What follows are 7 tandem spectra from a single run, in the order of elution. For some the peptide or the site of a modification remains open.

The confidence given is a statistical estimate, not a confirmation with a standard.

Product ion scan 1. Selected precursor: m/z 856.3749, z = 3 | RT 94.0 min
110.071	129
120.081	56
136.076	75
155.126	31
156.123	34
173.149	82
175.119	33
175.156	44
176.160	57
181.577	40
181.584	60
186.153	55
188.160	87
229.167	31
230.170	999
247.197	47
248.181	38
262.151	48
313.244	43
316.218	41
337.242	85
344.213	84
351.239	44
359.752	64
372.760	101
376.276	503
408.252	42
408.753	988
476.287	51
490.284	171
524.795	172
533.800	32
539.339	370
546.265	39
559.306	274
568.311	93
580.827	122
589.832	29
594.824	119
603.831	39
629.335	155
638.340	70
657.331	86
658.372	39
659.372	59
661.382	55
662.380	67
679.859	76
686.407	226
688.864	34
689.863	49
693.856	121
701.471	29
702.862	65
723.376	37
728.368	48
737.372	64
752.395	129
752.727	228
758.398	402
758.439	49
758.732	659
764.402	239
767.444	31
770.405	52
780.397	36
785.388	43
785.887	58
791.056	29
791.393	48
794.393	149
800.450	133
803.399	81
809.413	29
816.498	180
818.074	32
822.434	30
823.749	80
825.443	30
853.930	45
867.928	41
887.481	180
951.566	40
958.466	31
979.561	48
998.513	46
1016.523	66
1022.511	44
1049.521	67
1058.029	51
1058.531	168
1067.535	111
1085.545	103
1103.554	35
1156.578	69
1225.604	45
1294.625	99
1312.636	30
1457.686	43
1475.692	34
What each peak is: y1+ = 376.28, y2+ = 539.34, y3+ = 686.41, y4+ = 800.45, y5+ = 887.48, y6+ = 1016.52, b1+ = 344.21, b2+ = 701.47, b2++ = 351.24, b3+ = 816.50, b3++ = 408.75, b4+ = 979.56, b4++ = 490.28, y6-H2O+ = 998.51, y7-H3PO4+ = 1085.55, y8-H3PO4+ = 1156.58, b5-H3PO4++ = 524.80, a1+ = 316.22, a4+ = 951.57, imm F = 120.08, imm Y = 136.08, tag ion = 230.17
Interpretation: [TMT6plex]-NK[TMT6plex]DYS[Phospho]S[Phospho]AS[Phospho]ESNFYK[TMT6plex]
P(correct): 98%
Could also be: -
Formula: C95[13C]12H165N21[15N]3O42P3 | Precursor mass error: -0.4 ppm | Taxon: Plasmodium falciparum | Precursor neutral mass: 2566.103 Da

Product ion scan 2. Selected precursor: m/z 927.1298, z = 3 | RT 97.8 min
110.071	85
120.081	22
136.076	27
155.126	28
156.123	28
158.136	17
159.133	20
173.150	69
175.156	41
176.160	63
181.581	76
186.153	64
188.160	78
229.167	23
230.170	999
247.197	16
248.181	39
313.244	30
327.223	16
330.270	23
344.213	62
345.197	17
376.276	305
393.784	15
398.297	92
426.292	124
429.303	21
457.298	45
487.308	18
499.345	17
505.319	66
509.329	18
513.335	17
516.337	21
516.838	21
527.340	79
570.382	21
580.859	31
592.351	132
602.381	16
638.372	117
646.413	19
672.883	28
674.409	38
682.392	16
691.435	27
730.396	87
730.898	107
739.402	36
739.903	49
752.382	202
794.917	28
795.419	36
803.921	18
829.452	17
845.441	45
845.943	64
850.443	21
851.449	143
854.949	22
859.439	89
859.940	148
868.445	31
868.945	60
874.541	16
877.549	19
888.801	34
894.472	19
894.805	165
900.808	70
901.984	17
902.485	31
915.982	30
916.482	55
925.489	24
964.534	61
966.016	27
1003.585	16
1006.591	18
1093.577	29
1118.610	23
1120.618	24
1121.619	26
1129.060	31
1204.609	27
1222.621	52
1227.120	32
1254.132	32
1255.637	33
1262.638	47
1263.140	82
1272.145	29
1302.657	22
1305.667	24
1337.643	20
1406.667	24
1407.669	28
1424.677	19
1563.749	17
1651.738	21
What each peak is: y1+ = 376.28, y2+ = 505.32, y3+ = 592.35, y4+ = 752.38, y5+ = 851.45, y6+ = 964.53, y7+ = 1093.58, y8+ = 1222.62, y9+ = 1337.64, b1+ = 327.22, b2+ = 426.29, b3+ = 527.34, b4+ = 674.41, b5++ = 516.34, b6++ = 580.86, b7++ = 638.37, y2-H2O+ = 487.31, y8-H2O+ = 1204.61, y10-H3PO4+ = 1406.67, b3-H2O+ = 509.33, b8-H3PO4++ = 672.88, b9-H3PO4++ = 730.40, b10-H3PO4++ = 794.92, b11-H3PO4++ = 859.44, b12-H3PO4++ = 915.98, a2+ = 398.30, a3+ = 499.35, a4+ = 646.41, precursor-H3PO4+++ = 894.47, imm F = 120.08, tag ion = 230.17, b5++ iso1 = 516.84, b9-H3PO4++ iso1 = 730.90, b10-H3PO4++ iso1 = 795.42, b11-H3PO4++ iso1 = 859.94, b12-H3PO4++ iso1 = 916.48, y10-H3PO4+ iso1 = 1407.67
Interpretation: [TMT6plex]-PVTFK[TMT6plex]EDS[Phospho]DEEIVC[Carbamidomethyl]SEK[TMT6plex]
P(correct): 99%
Could also be: -
Formula: C109[13C]12H195N23[15N]3O43PS | Precursor mass error: +1.2 ppm | Taxon: Plasmodium falciparum | Precursor neutral mass: 2778.368 Da

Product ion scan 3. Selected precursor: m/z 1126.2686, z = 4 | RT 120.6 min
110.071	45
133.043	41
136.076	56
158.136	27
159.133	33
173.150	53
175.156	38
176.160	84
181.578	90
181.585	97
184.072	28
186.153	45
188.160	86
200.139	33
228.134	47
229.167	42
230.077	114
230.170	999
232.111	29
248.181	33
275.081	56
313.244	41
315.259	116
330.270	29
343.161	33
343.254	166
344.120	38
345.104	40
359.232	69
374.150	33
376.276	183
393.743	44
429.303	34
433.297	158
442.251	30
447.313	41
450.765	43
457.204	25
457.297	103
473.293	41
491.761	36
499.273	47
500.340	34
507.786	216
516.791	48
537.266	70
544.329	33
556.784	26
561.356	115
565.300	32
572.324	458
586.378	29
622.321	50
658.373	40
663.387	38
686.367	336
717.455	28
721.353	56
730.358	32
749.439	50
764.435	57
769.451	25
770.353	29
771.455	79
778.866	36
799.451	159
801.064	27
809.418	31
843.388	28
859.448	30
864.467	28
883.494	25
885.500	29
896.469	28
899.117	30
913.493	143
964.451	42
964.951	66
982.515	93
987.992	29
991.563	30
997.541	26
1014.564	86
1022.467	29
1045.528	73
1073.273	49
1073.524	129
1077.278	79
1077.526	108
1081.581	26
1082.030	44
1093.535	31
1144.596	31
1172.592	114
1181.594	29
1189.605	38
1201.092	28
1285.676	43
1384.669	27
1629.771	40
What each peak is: y1+ = 376.28, y2+ = 433.30, y3+ = 561.36, y4+ = 717.46, y4++ = 359.23, b1+ = 343.25, b2+ = 457.30, b3+ = 572.32, b4+ = 686.37, b5+ = 799.45, b6+ = 913.49, b7+ = 1073.52, b8+ = 1172.59, b9+ = 1285.68, b12+ = 1629.77, b16++ = 1189.61, y5-H3PO4++ = 393.74, y6-H3PO4++ = 450.77, y7-H3PO4+ = 1014.56, y7-H3PO4++ = 507.79, y8-H3PO4++ = 565.30, y9-H3PO4++ = 622.32, b6-NH3+ = 896.47, a1+ = 315.26, a2+ = 429.30, a3+ = 544.33, a4+ = 658.37, a5+ = 771.46, a6+ = 885.50, a7+ = 1045.53, a8+ = 1144.60, internal NI-CO = 200.14, internal NI = 228.13, internal ND = 230.08, internal NC[Carbamidomethyl] = 275.08, internal DNI = 343.16, internal NDN = 344.12, internal NDD = 345.10, internal NC[Carbamidomethyl]V = 374.15, internal NDNI = 457.20, internal K[TMT6plex]D = 473.29, internal IK[TMT6plex]D = 586.38, internal DYIK[TMT6plex] = 749.44, imm C(cam) = 133.04, imm Y = 136.08, tag ion = 230.17
Interpretation: [TMT6plex]-LNDNINC[Carbamidomethyl]VINDDYIK[TMT6plex]DIEEDS[Phospho]ENDNNS[Phospho]RQGK[TMT6plex] at M+1
P(correct): 70%
Could also be: [TMT6plex]-LNDNINC[Carbamidomethyl]VINDDY[Phospho]IK[TMT6plex]DIEEDSENDNNS[Phospho]RQGK[TMT6plex] at M+1, 25%
The fragments leave the site open.
Taxon: Plasmodium falciparum | Precursor neutral mass: 4501.045 Da (M+1 peak)

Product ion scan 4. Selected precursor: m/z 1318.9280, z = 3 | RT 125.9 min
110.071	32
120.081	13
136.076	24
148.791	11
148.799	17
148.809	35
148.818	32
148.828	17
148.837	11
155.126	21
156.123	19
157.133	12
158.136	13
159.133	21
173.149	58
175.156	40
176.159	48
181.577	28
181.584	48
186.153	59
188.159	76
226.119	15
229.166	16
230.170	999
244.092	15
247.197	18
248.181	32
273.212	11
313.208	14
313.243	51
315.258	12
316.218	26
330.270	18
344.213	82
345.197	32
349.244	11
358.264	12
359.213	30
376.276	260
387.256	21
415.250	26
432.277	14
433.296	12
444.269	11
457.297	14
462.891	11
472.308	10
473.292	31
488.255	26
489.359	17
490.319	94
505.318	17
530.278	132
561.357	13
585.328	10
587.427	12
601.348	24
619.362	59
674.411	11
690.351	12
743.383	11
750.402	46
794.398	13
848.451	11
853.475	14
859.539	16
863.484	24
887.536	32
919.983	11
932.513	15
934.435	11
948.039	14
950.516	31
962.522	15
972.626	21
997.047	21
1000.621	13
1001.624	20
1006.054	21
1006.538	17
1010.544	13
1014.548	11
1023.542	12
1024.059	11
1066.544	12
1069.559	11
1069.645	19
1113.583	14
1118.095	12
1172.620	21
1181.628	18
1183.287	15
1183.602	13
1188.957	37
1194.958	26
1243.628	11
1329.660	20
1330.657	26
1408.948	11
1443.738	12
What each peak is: y1+ = 376.28, y2+ = 490.32, y3+ = 619.36, y4+ = 750.40, y5+ = 863.48, y6+ = 950.52, y7+ = 1113.58, y9+ = 1329.66, b1+ = 344.21, b2+ = 415.25, b3+ = 530.28, b4+ = 887.54, b4++ = 444.27, b5+ = 1000.62, y1-H2O+ = 358.26, y2-H2O+ = 472.31, y2-NH3+ = 473.29, y3-H2O+ = 601.35, y6-H2O+ = 932.51, b6-H3PO4+ = 1069.65, a1+ = 316.22, a2+ = 387.26, a4+ = 859.54, a5+ = 972.63, imm Y = 136.08, tag ion = 230.17, y9+ iso1 = 1330.66
Interpretation: [TMT6plex]-NADK[TMT6plex]LS[Phospho]ES[Phospho]NS[Phospho]S[Phospho]K[TMT6plex]DEISEYSLMENK[TMT6plex]
P(correct): 65%
Could also be: [TMT6plex]-NADK[TMT6plex]LS[Phospho]ES[Phospho]NSS[Phospho]K[TMT6plex]DEIS[Phospho]EYSLMENK[TMT6plex], 10%; [TMT6plex]-NADK[TMT6plex]LS[Phospho]ES[Phospho]NS[Phospho]SK[TMT6plex]DEIS[Phospho]EYSLMENK[TMT6plex], 5%; [TMT6plex]-NADK[TMT6plex]LS[Phospho]ESNS[Phospho]S[Phospho]K[TMT6plex]DEIS[Phospho]EYSLMENK[TMT6plex], 5%
The fragments leave the site open.
Taxon: Plasmodium falciparum | Precursor neutral mass: 3953.762 Da

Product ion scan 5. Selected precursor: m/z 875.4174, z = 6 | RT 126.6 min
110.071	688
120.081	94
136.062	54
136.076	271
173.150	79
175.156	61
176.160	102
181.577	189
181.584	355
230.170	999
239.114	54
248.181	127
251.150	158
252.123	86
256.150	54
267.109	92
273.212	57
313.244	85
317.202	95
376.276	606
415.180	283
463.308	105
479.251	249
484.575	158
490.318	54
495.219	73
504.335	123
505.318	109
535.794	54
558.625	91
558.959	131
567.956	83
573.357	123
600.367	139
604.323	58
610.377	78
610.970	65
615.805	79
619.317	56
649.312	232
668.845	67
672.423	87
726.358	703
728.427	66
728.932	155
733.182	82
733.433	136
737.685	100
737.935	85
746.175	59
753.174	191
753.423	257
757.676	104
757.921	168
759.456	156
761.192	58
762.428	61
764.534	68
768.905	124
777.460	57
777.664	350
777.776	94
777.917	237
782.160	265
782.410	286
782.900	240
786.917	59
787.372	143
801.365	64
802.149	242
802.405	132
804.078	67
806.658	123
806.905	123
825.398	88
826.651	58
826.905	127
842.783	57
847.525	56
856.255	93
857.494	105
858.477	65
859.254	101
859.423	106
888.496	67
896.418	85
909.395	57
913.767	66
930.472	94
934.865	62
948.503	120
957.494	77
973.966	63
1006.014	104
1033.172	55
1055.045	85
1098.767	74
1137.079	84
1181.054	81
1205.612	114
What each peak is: y1+ = 376.28, y2+ = 504.34, b6+ = 957.49, b6++ = 479.25, b7++ = 535.79, b8++ = 604.32, b9++ = 668.85, b10++ = 726.36, b10+++ = 484.58, b11++ = 782.90, b12+++ = 567.96, b13+++ = 610.97, b14+++ = 649.31, b18+++ = 787.37, b21+++ = 913.77, y3-H3PO4+ = 573.36, y4-H3PO4+ = 672.42, y5-H3PO4+ = 759.46, y6-H3PO4+ = 888.50, y14-H3PO4++ = 1055.05, internal EDLG = 415.18, internal EDLH = 495.22, imm H = 110.07, imm Y = 136.08, tag ion = 230.17
Interpretation: [TMT6plex]-NNVREDLHEDLHEDLGEDLHEHYVDNK[TMT6plex]EDQYESVS[Phospho]QK[TMT6plex] at M+2
P(correct): 95%
Could also be: -
Formula: C212[13C]12H342N58[15N]3O82P | Taxon: Plasmodium falciparum | Precursor neutral mass: 5246.461 Da (M+2 peak)

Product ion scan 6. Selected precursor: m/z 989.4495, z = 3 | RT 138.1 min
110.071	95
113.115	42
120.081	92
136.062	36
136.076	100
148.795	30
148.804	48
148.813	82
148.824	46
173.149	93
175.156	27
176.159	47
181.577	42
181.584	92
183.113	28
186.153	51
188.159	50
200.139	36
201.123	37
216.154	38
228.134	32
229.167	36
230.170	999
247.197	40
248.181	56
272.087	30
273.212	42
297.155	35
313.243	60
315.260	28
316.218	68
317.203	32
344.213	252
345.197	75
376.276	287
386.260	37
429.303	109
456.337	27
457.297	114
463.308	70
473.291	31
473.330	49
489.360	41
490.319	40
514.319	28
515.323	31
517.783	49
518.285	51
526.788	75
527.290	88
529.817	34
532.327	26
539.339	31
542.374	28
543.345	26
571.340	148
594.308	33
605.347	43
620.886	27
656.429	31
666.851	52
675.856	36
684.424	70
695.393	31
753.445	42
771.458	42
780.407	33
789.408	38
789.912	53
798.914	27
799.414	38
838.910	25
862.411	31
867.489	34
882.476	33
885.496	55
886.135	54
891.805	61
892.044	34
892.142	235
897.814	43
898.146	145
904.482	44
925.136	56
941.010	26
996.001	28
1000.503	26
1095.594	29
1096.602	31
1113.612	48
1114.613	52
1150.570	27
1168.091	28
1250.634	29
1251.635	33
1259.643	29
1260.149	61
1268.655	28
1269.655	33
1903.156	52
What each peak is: y1+ = 376.28, y2+ = 463.31, b1+ = 344.21, b2+ = 457.30, b3+ = 571.34, b4+ = 684.42, b5+ = 771.46, b6+ = 885.50, b8+ = 1113.61, y3-H3PO4+ = 532.33, y4-H3PO4+ = 695.39, b5-H2O+ = 753.45, b6-H2O+ = 867.49, b8-H2O+ = 1095.59, a1+ = 316.22, a2+ = 429.30, a3+ = 543.35, a4+ = 656.43, imm Y = 136.08, tag ion = 230.17, b8-H2O+ iso1 = 1096.60, b8+ iso1 = 1114.61
Interpretation: [TMT6plex]-NINLSNIDLDS[Phospho]IDNS[Phospho]RYS[Phospho]SK[TMT6plex]
P(correct): 75%
Could also be: [TMT6plex]-NINLSNIDLDS[Phospho]IDNSRY[Phospho]S[Phospho]SK[TMT6plex], 5%; [TMT6plex]-NINLSNIDLDSIDNS[Phospho]RY[Phospho]S[Phospho]SK[TMT6plex], 5%
The fragments leave the site open.
Taxon: Plasmodium falciparum | Precursor neutral mass: 2965.327 Da

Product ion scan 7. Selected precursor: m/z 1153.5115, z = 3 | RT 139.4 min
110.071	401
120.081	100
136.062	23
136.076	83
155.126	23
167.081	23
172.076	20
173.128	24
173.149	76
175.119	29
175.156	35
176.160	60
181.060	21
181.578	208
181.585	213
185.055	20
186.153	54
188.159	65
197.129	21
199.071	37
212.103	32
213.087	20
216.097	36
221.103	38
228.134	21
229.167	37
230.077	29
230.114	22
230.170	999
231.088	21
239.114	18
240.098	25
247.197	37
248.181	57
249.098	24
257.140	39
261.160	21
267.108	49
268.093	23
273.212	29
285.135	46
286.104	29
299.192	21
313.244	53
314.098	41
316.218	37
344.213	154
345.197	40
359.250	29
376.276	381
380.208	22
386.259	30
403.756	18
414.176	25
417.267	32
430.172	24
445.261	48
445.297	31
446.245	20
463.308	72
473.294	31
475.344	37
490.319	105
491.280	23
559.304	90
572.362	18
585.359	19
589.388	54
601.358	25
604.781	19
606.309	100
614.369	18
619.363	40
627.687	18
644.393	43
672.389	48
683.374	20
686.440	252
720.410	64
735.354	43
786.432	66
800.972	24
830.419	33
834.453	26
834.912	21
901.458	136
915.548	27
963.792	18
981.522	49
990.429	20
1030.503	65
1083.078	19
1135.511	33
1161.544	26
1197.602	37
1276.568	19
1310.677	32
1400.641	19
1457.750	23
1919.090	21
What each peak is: y1+ = 376.28, y2+ = 490.32, y3+ = 619.36, y4+ = 720.41, y5+ = 834.45, y6+ = 981.52, b1+ = 344.21, b2+ = 445.26, b3+ = 559.30, b4+ = 672.39, b5+ = 786.43, b6+ = 901.46, b7+ = 1030.50, b8+ = 1161.54, b9+ = 1276.57, y1-NH3+ = 359.25, y2-NH3+ = 473.29, a1+ = 316.22, a2+ = 417.27, a4+ = 644.39, internal EHF = 414.18, internal YEH = 430.17, imm H = 110.07, imm F = 120.08, imm Y = 136.08, tag ion = 230.17
Interpretation: [TMT6plex]-NTNLNDEMDSEYEHFLT[Phospho]N[Deamidated]FNTENK[TMT6plex]
P(correct): 40%
Could also be: [TMT6plex]-NTNLNDEMDS[Phospho]EYEHFLTNFNTENK[TMT6plex] at M+1, 20%; [TMT6plex]-NTNLNDEMDSEY[Phospho]EHFLTNFNTENK[TMT6plex] at M+1, 20%; [TMT6plex]-NTNLNDEMDSEYEHFLT[Phospho]NFNTENK[TMT6plex] at M+1, 10%
Taxon: Plasmodium falciparum | Precursor neutral mass: 3457.513 Da

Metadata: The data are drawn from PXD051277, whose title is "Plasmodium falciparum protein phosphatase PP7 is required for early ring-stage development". Sample species: Plasmodium falciparum 3D7. Conditions of this sample: strain: 3D7 DiCre PP7-HA:loxP; material: schizonts (saponin-lysed parasite pellet); medium: RPMI 1640 with Albumax II in human erythrocytes; extract: SMOAC phosphopeptide enrichment, basic reversed-phase fractionation; tmt channels: vehicle (DMSO) vs rapamycin-induced PP7 disruption, 5 each; fraction: fraction 4. enzyme=trypsin. Acquisition: HCD on Orbitrap Eclipse.